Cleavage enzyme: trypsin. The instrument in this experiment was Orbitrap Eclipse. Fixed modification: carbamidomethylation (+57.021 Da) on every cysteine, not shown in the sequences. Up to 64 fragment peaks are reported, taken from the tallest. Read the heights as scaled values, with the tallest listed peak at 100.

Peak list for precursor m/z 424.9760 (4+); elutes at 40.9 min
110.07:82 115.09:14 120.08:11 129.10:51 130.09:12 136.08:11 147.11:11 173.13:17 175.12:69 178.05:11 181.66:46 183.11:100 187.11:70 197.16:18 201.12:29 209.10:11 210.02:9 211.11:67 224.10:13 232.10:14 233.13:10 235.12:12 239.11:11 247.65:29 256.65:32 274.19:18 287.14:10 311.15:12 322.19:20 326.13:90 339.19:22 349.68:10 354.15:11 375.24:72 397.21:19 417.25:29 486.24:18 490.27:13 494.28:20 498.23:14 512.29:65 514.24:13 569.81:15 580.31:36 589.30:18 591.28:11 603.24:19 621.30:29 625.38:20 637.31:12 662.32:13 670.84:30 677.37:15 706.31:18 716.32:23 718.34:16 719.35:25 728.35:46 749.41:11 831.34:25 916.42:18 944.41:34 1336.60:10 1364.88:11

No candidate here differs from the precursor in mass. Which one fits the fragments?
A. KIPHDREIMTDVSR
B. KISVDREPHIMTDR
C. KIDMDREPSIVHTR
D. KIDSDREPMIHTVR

Select D (KIDSDREPMIHTVR). How many b and y ions does each candidate match? 2 for A, 2 for B, 6 for C and 9 for D.

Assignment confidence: 99%
Fragment ions: 110.07 is imm(H), 175.12 is y1, 247.65 is y4-H2O^2+, 256.65 is y4^2+, 274.19 is y2, 349.68 is b6-NH3^2+, 375.24 is y3, 494.28 is y4-H2O, 498.23 is internal DREP, 512.29 is y4, 514.24 is internal REPM, 569.81 is y9^2+, 625.38 is y5, 670.84 is y11^2+, 719.35 is y12-H2O^2+, 728.35 is y12^2+